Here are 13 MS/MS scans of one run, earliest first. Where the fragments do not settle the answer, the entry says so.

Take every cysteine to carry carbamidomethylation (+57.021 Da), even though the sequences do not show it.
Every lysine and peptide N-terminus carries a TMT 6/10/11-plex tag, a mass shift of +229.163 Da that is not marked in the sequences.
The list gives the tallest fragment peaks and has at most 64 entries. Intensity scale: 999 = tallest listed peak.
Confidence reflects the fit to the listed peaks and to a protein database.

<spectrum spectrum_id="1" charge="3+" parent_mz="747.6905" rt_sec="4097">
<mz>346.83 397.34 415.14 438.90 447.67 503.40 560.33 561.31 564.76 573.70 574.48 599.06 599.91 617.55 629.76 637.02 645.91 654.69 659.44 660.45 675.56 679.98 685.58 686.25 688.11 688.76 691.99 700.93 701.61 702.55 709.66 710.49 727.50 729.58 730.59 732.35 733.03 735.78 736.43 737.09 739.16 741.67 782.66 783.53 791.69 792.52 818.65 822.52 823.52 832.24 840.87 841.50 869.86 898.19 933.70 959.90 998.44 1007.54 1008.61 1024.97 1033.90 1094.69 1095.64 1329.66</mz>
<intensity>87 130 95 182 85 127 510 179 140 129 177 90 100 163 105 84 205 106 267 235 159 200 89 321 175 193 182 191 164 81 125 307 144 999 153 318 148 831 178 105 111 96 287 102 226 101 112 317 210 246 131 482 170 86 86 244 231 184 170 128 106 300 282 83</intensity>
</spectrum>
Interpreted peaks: b13(2+) at 818.65; b15(2+) +DD at 933.70; parent-H2O(3+) at 741.67
Candidate: M(ox)ESSVDEQLQTAADDSLR isolated at M+1 [0.55]

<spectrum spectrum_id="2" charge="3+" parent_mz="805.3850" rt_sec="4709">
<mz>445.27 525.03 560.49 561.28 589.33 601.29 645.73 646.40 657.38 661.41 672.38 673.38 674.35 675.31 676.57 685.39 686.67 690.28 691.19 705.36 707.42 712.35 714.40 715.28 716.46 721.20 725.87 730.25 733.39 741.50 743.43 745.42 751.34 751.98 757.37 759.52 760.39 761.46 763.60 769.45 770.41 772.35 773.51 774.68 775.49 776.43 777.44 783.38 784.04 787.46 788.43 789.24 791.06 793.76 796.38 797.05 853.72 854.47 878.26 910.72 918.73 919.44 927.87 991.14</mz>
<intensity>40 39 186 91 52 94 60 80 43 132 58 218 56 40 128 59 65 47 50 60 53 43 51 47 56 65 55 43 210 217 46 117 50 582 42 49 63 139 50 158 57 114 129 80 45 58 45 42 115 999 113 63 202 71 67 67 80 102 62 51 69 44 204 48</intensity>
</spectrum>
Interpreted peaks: y3 +PSK at 560.49; y4 +M(ox) at 707.42; b5 at 745.42; b12(2+) at 733.39; b15(2+) +QLM(ox) at 927.87
Candidate: ESSDPNSCNSTGQLM(ox)PSK isolated at M+1 [0.60]

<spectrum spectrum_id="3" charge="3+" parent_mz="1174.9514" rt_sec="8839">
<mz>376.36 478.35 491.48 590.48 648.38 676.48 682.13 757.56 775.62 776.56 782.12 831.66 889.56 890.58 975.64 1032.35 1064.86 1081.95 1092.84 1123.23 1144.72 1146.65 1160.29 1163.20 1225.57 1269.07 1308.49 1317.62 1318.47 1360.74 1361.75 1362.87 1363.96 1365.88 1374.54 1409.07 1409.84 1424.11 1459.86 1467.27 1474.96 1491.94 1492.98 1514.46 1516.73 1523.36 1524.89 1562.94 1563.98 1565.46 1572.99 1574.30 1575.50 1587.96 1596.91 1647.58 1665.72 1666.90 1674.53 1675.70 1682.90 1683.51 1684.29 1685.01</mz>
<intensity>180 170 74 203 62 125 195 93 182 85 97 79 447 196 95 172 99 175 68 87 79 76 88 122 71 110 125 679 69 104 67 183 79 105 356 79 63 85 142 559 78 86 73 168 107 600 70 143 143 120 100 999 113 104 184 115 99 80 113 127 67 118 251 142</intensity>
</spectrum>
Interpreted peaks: y1 +K at 376.36; y2 +D at 491.48; y3 +V at 590.48; y8 at 1362.87; y8(2+) at 682.13; y9 +E at 1491.94; y10 +A at 1562.94; y10(2+) at 782.12; y11(2+) +V at 831.66; y18(2+) at 1225.57; y19(2+) +S at 1269.07; y20(2+) +P at 1317.62; y21(2+) +N at 1374.54; y22(2+) +V at 1424.11; y24(2+) +PT at 1523.36; y25(2+) +F at 1596.91; b2 +TF at 478.35; b4 +PT at 676.48; b5 +V at 775.62; b6 +N at 889.56; b11 at 1360.74; b12 +V at 1459.86; b13 +I at 1572.99; b23(2+) at 1467.27; b24(2+) +V at 1516.73; b25(2+) +D at 1574.30; y21-H2O(2+) at 1365.88; y24-H2O(2+) at 1514.46; y25-H2O(2+) at 1587.96; b5-H2O at 757.56; b25-H2O(2+) at 1565.46; a4 at 648.38; b5 isotope at 776.56; b6 isotope at 890.58; b11 isotope at 1361.75; y8 isotope at 1363.96; y9 isotope at 1492.98; y10 isotope at 1563.98
Candidate: TFPTVNPSTGEVICQ(deam)VAEGNKEDVDK [0.80] / TFPTVNPSTGEVICQVAEGN(deam)KEDVDK [0.10]
The fragments leave the site open.

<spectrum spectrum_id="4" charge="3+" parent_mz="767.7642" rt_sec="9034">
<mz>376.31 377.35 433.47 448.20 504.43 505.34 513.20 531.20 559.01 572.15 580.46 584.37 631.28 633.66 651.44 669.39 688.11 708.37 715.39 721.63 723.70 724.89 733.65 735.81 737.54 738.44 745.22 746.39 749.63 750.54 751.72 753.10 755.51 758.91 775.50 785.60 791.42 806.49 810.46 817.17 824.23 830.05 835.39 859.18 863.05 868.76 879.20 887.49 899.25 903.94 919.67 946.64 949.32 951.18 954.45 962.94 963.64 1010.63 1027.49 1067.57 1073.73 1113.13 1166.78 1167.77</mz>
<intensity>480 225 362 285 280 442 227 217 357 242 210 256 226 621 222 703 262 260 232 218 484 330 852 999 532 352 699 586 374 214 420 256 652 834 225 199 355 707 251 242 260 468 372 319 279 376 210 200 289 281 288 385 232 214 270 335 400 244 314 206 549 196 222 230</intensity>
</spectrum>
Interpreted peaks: y1 +K at 376.31; y2 +E at 505.34; y5 +DSQ at 835.39; b8 at 1067.57; b9 +V at 1166.78; b10(2+) +V at 633.66; b11(2+) +A at 669.39; b12(2+) +E at 733.65; b13(2+) +D at 791.42; b16(2+) +SQE at 962.94
Candidate: LSVQDPVVVVAEDSQEK isolated at M+1 [0.75]

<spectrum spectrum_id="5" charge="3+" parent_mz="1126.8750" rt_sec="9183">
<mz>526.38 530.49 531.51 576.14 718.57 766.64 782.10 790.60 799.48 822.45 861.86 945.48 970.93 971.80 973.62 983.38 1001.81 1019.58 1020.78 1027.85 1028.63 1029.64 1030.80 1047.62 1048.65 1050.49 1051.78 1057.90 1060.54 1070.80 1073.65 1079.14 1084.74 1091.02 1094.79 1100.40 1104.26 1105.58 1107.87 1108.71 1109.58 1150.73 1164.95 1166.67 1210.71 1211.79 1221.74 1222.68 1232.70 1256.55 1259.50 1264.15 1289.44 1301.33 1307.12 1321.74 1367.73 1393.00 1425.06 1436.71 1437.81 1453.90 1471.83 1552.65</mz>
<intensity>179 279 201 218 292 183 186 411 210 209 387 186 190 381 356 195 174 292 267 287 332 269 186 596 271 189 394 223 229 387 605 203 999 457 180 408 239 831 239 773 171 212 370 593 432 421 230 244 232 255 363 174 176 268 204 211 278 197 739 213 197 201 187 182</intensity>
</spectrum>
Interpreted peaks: y3 +GPK at 530.49; y7 at 1047.62; y8 +Y at 1210.71; y11 +DNL at 1552.65; y16(2+) at 1079.14; b10 at 1222.68; b11 +V at 1321.74; b12 +D at 1436.71; b16(2+) at 971.80; b17(2+) +N at 1028.63; b19(2+) +LY at 1166.67; b20(2+) +W at 1259.50; b22(2+) +TD at 1367.73; b23(2+) +D at 1425.06; b24(2+) +G at 1453.90; b17-H2O(2+) at 1019.58; b21-H2O(2+) at 1301.33; y7 isotope at 1048.65
Candidate: DGIHN(deam)VEGVAVDWM(ox)GDNLYWTDDGPK [0.50] / DGIHNVEGVAVDWM(ox)GDNLYWTDDGPK isolated at M+1 [0.15] / DGIHNVEGVAVDWM(ox)GDN(deam)LYWTDDGPK [0.10]

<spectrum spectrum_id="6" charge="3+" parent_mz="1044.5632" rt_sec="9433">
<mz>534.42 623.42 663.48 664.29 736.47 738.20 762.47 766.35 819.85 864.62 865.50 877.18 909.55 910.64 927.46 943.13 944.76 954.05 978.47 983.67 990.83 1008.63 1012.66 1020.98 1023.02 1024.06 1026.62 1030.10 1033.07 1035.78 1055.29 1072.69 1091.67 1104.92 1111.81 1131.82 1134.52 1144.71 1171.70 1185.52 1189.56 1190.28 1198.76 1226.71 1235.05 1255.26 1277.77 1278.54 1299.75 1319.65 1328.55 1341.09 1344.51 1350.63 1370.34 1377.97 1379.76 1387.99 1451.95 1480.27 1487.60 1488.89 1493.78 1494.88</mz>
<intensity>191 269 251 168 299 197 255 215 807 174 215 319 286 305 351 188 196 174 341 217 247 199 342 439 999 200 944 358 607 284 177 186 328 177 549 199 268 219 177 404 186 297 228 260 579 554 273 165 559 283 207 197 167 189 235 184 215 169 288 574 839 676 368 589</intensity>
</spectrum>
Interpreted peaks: y3 +TGK at 534.42; y4 +E at 663.48; y5 +V at 762.47; y6 +F at 909.55; y10(2+) at 819.85; y11(2+) +D at 877.18; y12(2+) +T at 927.46; y14(2+) +GE at 1020.98; y16(2+) +NL at 1134.52; y19(2+) +ELQ at 1319.65; b3 +YTE at 623.42; b4 +L at 736.47; b5 +Q at 864.62; b6 +N at 978.47; b7 +L at 1091.67; b9 +GE at 1277.77; b11 +TD at 1493.78; b14(2+) +EEK at 1055.29; b15(2+) +L at 1111.81; b16(2+) +F at 1185.52; b17(2+) +V at 1235.05
Candidate: YTELQNLGETDEEKLFVETGK isolated at M+1 [0.35] / YTELQN(deam)LGETDEEKLFVETGK [0.15] / YTELQ(deam)NLGETDEEKLFVETGK [0.05]

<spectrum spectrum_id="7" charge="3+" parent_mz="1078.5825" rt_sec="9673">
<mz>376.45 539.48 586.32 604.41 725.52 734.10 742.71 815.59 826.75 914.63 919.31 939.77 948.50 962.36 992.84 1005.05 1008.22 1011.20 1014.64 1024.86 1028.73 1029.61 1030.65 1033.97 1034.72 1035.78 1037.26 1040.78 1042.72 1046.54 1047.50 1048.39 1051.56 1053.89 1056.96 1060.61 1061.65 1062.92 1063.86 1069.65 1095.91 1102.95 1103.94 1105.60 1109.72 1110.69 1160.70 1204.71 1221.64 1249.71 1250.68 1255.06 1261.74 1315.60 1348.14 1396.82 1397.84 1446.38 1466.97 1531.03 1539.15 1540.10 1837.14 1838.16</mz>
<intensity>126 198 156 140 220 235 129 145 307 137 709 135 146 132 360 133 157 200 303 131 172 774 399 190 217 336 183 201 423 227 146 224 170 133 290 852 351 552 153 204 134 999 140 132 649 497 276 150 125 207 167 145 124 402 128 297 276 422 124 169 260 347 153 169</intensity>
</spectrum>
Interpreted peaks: y1 +K at 376.45; y2 +Y at 539.48; y3 +W at 725.52; y4 +T at 826.75; y7 +PSV at 1109.72; y8 +K at 1466.97; y8(2+) at 734.10; y12 at 1837.14; y12(2+) at 919.31; y13(2+) +F at 992.84; y15(2+) +GY at 1102.95; y19(2+) at 1315.60; b3 +ITC at 604.41; b5 +PN at 815.59; b6 +V at 914.63; b7 +D at 1029.61; b9 +GY at 1249.71; b10 +F at 1396.82; b15(2+) at 1062.92; b19(2+) at 1255.06; b20(2+) +W at 1348.14; b3-H2O at 586.32; b8-NH3 at 1069.65; b15-H2O(2+) at 1053.89; a9 at 1221.64; b7 isotope at 1030.65; y7 isotope at 1110.69; b9 isotope at 1250.68; b10 isotope at 1397.84; y12 isotope at 1838.16
Candidate: ITCPNVDGYFPSSVKPSVTWYK isolated at M+1 [0.90] / ITCPN(deam)VDGYFPSSVKPSVTWYK [0.05]
The 1 Da shift has two readings: isotope or deamidation.
Mods: only the fixed ones

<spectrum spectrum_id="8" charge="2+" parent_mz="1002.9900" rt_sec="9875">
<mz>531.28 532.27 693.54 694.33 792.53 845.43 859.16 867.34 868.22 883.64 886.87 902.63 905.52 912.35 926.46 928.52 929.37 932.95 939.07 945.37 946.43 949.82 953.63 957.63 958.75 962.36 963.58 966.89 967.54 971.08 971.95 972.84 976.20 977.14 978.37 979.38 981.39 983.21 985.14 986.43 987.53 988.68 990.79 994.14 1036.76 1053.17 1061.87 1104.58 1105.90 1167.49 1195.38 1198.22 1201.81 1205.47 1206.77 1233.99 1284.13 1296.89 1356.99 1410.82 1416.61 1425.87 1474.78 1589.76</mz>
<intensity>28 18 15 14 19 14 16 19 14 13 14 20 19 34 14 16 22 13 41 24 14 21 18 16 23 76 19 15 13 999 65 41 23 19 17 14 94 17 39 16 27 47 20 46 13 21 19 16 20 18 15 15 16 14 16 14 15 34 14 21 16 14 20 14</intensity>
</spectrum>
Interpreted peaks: b2 +WD at 531.28
Candidate: WDM(ox)CNFLVNLQYR isolated at M+1 [0.55] / ERERAGTPEGDAACTR [0.05]
The fragments do not clearly separate these candidates.

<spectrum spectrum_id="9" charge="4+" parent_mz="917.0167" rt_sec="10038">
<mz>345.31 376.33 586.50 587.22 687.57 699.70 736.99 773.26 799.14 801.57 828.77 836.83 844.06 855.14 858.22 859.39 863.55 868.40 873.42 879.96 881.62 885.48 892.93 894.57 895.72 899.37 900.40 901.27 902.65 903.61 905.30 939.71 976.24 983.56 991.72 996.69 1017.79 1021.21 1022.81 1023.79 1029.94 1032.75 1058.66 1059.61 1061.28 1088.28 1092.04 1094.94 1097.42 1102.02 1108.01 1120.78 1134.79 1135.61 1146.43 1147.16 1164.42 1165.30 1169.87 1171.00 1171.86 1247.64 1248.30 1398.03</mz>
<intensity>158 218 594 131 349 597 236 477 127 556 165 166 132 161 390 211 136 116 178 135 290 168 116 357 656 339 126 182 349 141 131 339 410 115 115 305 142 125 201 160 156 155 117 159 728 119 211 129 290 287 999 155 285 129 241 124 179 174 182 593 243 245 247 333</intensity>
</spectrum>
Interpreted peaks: y1 +K at 376.33; y6(2+) at 586.50; y8 +PE at 1398.03; y8(2+) at 699.70; y9(2+) +F at 773.26; y11(2+) +NE at 894.57; y12(2+) +Y at 976.24; y13(2+) +L at 1032.75; y22(3+) at 1108.01; b1 +N(deam) at 345.31; b8(2+) at 687.57; b9(2+) +V at 736.99; b10(2+) +E at 801.57; b11(2+) +L at 858.22; b12(2+) +Y at 939.71; b13(2+) +N at 996.69; b14(2+) +E at 1061.28; b15(2+) +F at 1134.79; b17(2+) +PE at 1247.64; y14-H2O(2+) at 1088.28; y14(2+) or b22(3+) at 1097.42
Candidate: N(deam)ALKQETEVELYNEFPEPIKLDK [0.60] / NALKQ(deam)ETEVELYNEFPEPIKLDK [0.30]
The fragments leave the site open.

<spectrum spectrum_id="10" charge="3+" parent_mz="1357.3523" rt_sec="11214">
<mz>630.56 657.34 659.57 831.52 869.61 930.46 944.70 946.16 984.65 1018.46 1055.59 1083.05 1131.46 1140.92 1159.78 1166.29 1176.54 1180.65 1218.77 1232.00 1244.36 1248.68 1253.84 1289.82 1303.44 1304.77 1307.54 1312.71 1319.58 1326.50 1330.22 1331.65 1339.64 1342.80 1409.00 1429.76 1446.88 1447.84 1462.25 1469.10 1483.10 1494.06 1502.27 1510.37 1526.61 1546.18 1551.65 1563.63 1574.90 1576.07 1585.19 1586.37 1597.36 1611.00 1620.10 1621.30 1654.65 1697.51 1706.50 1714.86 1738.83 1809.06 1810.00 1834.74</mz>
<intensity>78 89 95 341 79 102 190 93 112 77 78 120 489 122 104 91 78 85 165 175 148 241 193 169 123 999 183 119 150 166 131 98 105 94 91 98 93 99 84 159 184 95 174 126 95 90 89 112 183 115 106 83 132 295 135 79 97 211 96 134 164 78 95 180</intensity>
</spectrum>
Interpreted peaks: y7 at 831.52; y8 +V at 930.46; y12 at 1331.65; y13 +D at 1446.88; y15 +GA at 1574.90; y16(2+) +Y at 869.61; y17 +A at 1809.06; y19(2+) +NI at 1018.46; y20(2+) +E at 1083.05; y26(2+) at 1409.00; y29(2+) +PVL at 1563.63; b7 at 944.70; b9 +PV at 1140.92; b10 +L at 1253.84; b19(2+) at 1131.46; b29(2+) at 1620.10; y13-NH3 at 1429.76; b23-H2O(2+) at 1303.44; b29-H2O(2+) at 1611.00; y5 or a5 at 659.57; y13 isotope at 1447.84; y15 isotope at 1576.07; y17 isotope at 1810.00
Candidate: IGTVSQEPVLFSCSVAENIAYGADNLSSVTAQQVER isolated at M+1 [0.90]
Mods: only the fixed ones

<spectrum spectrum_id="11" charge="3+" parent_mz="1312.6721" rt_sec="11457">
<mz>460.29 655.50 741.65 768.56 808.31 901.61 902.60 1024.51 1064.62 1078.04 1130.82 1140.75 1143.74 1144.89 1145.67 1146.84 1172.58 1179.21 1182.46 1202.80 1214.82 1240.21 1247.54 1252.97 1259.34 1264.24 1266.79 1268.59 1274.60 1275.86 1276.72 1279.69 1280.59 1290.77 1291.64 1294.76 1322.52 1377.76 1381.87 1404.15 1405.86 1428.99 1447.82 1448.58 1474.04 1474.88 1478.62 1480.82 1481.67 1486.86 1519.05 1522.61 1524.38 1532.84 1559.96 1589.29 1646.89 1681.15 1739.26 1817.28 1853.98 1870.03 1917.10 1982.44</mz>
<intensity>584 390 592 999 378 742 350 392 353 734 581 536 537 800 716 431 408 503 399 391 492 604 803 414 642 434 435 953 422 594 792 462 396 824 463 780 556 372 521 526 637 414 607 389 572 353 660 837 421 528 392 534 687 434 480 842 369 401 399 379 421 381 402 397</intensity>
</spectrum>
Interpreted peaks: y4 at 460.29; y7 +PLA at 741.65; y8 +C at 901.61; y15 at 1559.96; y16 +S at 1646.89; b5 at 655.50; b6 +I at 768.56; b24-H2O(2+) at 1322.52; y12 or b23(2+) at 1274.60; y8 isotope at 902.60
Candidate: AVSPAIPSAPLYEEITYSGISDGLSQASCPLAGLDR isolated at M+1 [0.90]
Mods: only the fixed ones

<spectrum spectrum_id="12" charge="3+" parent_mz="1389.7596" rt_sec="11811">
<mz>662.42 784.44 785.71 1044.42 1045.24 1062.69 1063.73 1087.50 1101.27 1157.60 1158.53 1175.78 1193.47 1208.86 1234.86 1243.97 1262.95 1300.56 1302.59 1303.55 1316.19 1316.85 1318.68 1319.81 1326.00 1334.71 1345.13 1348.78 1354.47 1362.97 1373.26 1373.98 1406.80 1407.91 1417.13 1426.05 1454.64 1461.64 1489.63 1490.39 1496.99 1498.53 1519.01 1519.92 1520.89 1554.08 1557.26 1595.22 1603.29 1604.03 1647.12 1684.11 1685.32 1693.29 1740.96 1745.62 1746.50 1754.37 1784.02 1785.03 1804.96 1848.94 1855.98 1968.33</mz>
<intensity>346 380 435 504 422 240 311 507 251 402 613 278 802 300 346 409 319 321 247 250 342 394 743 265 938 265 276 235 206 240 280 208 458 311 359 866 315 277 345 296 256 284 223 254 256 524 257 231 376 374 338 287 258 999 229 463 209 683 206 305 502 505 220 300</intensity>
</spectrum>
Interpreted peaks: y6 at 662.42; y10 at 1062.69; y13 +GAQ at 1318.68; y15 +LS at 1519.01; y24(2+) at 1262.95; b5 at 784.44; b18(2+) at 1101.27; b19(2+) +L at 1157.60; b20(2+) +A at 1193.47; b21(2+) +T at 1243.97; b26(2+) at 1489.63; b28(2+) +QV at 1603.29; b14-NH3 or y33-H2O(2+) at 1740.96; y13 isotope at 1319.81; y15 isotope at 1519.92
Candidate: NEPVDRPPVLLIANSQN(deam)ILATYLSGAQVSTITPTSTR [0.25] / NEPVDR(cit)PPVLLIANSQNILATYLSGAQVSTITPTSTR [0.25] / NEPVDRPPVLLIAN(deam)SQNILATYLSGAQVSTITPTSTR [0.15] / N(deam)EPVDRPPVLLIANSQNILATYLSGAQVSTITPTSTR [0.15]
The fragments leave the site open.

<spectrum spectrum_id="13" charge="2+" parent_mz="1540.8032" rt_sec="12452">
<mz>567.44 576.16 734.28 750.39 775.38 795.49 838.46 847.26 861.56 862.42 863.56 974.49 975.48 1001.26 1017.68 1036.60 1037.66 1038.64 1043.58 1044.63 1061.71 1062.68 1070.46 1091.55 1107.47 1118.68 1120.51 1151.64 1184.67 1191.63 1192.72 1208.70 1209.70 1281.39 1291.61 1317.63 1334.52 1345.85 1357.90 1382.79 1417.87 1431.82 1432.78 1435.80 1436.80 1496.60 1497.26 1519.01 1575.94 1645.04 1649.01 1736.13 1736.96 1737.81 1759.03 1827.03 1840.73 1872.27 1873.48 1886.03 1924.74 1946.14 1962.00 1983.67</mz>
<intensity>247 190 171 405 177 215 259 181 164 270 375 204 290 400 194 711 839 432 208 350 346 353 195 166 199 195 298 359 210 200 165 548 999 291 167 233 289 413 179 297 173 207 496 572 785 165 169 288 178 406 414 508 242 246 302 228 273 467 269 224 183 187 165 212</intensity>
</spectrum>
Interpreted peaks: y10 at 1036.60; y11 +D at 1151.64; y12 +G at 1208.70; y14 +NI at 1435.80; b5 at 861.56; b6 +L at 974.49; b7 +S at 1061.71; b8 +G at 1118.68; b11 +PES at 1431.82; y12-NH3 at 1191.63; y14-H2O at 1417.87; b7-H2O at 1043.58; b7-NH3 at 1044.63; y12-NH3 isotope at 1192.72
Candidate: LFENQLSGPESIVNIGDVLFTGTADGR isolated at M+2 [0.50] / LFEN(deam)QLSGPESIVNIGDVLFTGTADGR isolated at M+1 [0.30] / LFENQLSGPESIVN(deam)IGDVLFTGTADGR isolated at M+1 [0.05]
The 1 Da shift has two readings: isotope or deamidation.

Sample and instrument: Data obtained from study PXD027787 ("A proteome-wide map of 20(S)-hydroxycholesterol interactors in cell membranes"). The analysed material came from Mus musculus. A biotinylated, photoreactive chemoproteomics probe mimicking the osteogenic oxysterol 20(S)-hydroxycholesterol was used to map its protein interactors in membranes of living mouse fibroblasts. Probe pulldowns with competition by 20(S)-hydroxycholesterol and related sterols were quantified by TMT multiplexing or label-free analysis. Biotinylated probe pulldowns from NIH3T3 cell lysates; on-bead reduction, alkylation and trypsin digestion; C18 stage-tip desalting; TMT6/TMT10 labelling or label-free; Orbitrap Eclipse with real-time search and Q Exactive HF. Recorded for this sample: strain: NIH3T3; material: cell lysate; extract: biotinylated 20(S)-hydroxycholesterol probe pulldown; method: TMT10plex labelling, real-time search. For digestion, trypsin was used. Precursor fragmentation: CID. Fragment masses are of low resolution, good to about 0.5 m/z.